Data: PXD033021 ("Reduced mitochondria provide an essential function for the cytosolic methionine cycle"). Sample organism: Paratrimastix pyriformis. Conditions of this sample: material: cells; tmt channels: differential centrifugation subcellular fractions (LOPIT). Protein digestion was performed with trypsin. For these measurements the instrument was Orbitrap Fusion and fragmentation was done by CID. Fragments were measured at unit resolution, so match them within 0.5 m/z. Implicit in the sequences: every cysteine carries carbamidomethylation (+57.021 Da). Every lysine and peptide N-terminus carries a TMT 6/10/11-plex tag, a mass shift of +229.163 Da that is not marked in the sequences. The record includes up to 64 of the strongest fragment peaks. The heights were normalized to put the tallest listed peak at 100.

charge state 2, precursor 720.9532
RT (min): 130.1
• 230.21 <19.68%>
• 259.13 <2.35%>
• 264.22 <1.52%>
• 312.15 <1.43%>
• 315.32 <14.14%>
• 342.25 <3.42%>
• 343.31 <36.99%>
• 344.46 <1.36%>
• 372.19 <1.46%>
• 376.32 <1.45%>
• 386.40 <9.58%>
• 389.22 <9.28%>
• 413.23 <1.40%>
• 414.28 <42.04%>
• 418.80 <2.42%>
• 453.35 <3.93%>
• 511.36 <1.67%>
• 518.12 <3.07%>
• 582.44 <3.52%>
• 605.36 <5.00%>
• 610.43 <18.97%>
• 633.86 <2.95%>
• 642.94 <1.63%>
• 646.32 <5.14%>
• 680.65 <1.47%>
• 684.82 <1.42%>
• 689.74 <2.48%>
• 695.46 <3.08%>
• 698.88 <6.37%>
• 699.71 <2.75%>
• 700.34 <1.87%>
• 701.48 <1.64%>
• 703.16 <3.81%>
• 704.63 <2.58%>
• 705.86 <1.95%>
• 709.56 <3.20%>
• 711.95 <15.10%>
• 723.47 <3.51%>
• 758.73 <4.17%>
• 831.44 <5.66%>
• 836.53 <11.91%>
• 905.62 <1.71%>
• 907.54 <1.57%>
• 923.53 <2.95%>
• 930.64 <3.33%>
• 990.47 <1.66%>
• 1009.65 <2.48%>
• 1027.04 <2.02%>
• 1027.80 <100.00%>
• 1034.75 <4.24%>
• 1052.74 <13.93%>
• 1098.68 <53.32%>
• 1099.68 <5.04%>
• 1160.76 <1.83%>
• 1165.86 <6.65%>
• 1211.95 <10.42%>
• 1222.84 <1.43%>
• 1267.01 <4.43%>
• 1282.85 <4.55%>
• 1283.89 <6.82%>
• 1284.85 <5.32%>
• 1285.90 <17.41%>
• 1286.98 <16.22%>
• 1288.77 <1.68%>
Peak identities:
389.22	y3 +ITR
518.12	y4 +E
605.36	y5 +S
831.44	y7 +LI
930.64	y8 +V
1027.80	y9 +P
1098.68	y10 +A
343.31	b1 +L
414.28	b2 +A
610.43	b4 +PV
723.47	b5 +L
836.53	b6 +I
923.53	b7 +S
1052.74	b8 +E
1165.86	b9 +I
1267.01	b10 +T
259.13	y2-17
1009.65	y9-18
1034.75	b8-18
315.32	a1
386.40	a2
582.44	a4
695.46	a5
711.95	precursor-18^2
1099.68	y10 iso1
Possible peptides:
1. LAPVLISEITR 99%
Modified residues: only the fixed ones
Elemental formula: C63[13C]4H118N15[15N]O18
Theoretical neutral mass: 1439.8915 Da
Precursor mass error: +0.3 ppm
Share of listed intensity explained: 71%
Neutral mass: 1439.892 Da
Order not fixed by the main ion series: none